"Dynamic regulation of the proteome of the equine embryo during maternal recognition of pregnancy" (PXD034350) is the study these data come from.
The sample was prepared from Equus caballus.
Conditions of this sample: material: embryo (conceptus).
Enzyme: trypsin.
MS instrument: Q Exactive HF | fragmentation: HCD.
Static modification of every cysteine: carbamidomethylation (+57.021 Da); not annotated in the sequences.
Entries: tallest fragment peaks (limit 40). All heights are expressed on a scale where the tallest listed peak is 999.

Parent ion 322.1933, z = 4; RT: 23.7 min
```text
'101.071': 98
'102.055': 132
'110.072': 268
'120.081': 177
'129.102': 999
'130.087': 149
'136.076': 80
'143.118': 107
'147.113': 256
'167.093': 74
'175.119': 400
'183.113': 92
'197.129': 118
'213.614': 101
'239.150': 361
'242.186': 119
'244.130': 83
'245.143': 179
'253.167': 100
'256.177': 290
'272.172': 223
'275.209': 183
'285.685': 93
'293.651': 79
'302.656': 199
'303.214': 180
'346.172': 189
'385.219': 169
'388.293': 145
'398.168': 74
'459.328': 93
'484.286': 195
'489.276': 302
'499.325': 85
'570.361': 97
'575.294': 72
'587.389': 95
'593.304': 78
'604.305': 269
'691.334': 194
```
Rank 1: unassigned
Measured neutral mass: 1284.744 Da